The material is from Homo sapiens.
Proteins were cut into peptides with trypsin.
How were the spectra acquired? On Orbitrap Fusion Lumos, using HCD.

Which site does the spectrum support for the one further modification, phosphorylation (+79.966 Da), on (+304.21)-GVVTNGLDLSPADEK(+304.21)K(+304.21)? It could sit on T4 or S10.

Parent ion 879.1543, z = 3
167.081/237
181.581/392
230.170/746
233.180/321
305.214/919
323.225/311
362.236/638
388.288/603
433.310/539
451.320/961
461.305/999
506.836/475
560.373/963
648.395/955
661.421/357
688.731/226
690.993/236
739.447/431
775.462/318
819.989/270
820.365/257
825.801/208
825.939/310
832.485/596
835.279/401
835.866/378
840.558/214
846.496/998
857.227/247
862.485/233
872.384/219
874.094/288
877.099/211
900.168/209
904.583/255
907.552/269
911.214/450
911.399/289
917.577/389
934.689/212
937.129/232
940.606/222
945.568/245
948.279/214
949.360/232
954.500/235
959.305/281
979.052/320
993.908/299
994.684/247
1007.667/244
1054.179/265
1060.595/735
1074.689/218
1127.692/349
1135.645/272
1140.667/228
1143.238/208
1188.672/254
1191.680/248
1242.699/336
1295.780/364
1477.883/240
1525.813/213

On the basis of b4+ at 661.421, b6+ at 832.485 and b8+ at 1060.595, the site that fits is S10, not T4. (+304.21)-GVVTNGLDLS(+79.97)PADEK(+304.21)K(+304.21), modified at S10.

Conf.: 99%
Annotated peaks: 451.320 [y1+]; 506.836 [y3++]; 1127.692 [y4+]; 1295.780 [y6+]; 648.395 [y6++]; 362.236 [b1+]; 461.305 [b2+]; 560.373 [b3+]; 661.421 [b4+]; 775.462 [b5+]; 832.485 [b6+]; 945.568 [b7+]; 1060.595 [b8+]; 1477.883 [y8-H3PO4+]; 739.447 [y8-H3PO4++]; 1242.699 [b10-H3PO4+]; 1525.813 [b13-H3PO4+]; 433.310 [a2+]; 917.577 [a7+]; 846.496 [prec-H3PO4+++]; 305.214 [tag ion]